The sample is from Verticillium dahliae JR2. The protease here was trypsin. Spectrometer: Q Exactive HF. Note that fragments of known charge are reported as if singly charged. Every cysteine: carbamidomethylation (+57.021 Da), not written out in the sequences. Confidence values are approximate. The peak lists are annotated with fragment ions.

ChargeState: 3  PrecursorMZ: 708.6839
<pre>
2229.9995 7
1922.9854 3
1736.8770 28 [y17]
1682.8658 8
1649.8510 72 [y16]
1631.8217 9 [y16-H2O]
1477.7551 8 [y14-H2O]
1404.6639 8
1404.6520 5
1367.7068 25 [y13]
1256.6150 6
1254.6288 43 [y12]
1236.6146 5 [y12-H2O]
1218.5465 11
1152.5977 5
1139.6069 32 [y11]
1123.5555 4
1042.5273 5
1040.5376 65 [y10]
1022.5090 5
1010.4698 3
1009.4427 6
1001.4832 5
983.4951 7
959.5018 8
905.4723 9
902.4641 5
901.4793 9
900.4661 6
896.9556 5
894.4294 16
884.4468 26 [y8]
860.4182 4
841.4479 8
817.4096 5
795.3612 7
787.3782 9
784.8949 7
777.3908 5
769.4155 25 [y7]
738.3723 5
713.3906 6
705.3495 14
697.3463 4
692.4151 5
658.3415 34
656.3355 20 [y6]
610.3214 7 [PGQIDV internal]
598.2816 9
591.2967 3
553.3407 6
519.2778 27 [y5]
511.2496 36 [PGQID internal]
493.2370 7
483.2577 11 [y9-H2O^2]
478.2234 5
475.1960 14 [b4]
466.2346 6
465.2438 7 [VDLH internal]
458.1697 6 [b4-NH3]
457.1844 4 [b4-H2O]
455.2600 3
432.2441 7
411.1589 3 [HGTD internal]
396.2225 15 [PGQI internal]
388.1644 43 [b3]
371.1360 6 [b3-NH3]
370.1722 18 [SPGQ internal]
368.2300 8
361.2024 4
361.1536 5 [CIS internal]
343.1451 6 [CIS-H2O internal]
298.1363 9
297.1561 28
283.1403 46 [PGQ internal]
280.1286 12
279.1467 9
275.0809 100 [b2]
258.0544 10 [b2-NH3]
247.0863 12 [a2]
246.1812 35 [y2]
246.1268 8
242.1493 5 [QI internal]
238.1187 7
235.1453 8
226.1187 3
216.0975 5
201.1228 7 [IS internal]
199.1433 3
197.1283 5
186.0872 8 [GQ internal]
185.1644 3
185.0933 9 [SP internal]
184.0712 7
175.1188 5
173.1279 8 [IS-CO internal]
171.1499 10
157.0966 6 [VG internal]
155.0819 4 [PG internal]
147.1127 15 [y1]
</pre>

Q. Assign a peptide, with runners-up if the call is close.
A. NCISPGQIDVGVDLHGTDVK - very high

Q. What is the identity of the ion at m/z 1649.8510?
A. m/z: 1649.8510 | Ion: y16 | Description: the last 16 residues (PGQIDVGVDLHGTDVK), charge 1+

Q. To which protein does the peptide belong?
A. Peroxisomal trans-2-enoyl-CoA reductase (BJF96_g2163, A0AA44WPJ5), residues 608 to 627; it is shared, with other genes numbering 1.